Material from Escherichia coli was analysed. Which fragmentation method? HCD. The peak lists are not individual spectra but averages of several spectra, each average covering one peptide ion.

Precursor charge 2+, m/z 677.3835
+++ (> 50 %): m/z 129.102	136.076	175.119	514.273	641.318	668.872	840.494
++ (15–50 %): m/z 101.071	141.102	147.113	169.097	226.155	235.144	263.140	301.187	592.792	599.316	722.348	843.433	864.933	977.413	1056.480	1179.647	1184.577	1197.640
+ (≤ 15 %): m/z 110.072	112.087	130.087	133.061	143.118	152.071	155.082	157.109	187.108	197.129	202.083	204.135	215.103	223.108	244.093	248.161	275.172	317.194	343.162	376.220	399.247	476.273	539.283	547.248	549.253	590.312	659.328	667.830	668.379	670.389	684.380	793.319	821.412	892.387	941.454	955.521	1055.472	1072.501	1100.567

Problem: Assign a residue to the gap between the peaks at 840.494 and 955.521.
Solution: Taking the difference yields 115.027, in agreement with aspartate (D), residue mass 115.027.

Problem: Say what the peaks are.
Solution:
m/z 112.087: imm R-NH3
m/z 157.109: y1-H2O
m/z 175.119: y1
m/z 399.247: b3
m/z 476.273: b9²⁺
m/z 514.273: b4
m/z 668.379: parent-H2O²⁺
m/z 668.872: parent-NH3²⁺
m/z 670.389: y6
m/z 684.380: b6
m/z 840.494: y8
m/z 955.521: y9
m/z 1179.647: b11

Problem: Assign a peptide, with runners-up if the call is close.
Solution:
1) RNKDGIPAVVER	99%

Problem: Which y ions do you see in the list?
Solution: y1, y6, y8 and y9.